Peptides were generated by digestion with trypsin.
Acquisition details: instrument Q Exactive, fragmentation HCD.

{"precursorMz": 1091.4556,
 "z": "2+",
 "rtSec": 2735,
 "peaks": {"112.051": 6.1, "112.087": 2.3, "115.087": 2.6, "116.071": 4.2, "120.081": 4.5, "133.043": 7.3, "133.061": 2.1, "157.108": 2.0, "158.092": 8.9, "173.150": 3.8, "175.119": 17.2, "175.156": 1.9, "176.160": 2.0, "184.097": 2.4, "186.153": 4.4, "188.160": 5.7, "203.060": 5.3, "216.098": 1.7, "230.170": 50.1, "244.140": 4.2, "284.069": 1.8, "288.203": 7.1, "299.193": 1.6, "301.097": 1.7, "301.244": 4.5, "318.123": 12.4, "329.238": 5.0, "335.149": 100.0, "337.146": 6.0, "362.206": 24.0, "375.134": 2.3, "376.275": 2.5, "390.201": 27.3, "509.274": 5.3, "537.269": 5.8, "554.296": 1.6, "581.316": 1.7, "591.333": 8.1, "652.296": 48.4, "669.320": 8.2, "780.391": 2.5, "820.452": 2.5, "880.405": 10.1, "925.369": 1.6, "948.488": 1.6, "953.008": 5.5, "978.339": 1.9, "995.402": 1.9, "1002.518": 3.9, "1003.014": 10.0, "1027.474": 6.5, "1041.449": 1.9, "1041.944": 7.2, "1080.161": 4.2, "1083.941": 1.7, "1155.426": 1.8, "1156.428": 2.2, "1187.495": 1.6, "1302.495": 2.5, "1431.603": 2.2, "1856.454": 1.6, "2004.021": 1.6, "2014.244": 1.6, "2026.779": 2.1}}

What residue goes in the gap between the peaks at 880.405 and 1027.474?
Here the gap is 147.069, a match for phenylalanine (F) with its residue mass of 147.068.

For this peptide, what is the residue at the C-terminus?
Arginine, symbol R.

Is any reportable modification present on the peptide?
Yes. What should be reported: a TMT 6/10/11-plex tag on the N-terminus, carbamidomethylation on C1, succinylation on K4, carbamidomethylation on C6, carbamidomethylation on C10 and carbamidomethylation on C13.

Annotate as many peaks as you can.
y1 at 175.119, y2 at 335.149, y8 at 995.402, y9 at 1155.426, y10 at 1302.495, b1 at 390.201, b2 at 537.269, b3 at 652.296, b4 at 880.405, b5 at 1027.474, b6 at 1187.495, y1-H2O at 157.108, y1-NH3 at 158.092, y2-NH3 at 318.123, a1 at 362.206, a2 at 509.274, internal-NT at 216.098, internal-C(cam)VD at 375.134, immonium R-NH3 at 112.087, immonium F at 120.081, immonium C(cam) at 133.043, whole tag at 230.170, y9 isotope at 1156.428

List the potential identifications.
(tmt)-C(cam)FDK(succ)FC(cam)ANTC(cam)VDC(cam)R
Assignment confidence: 90%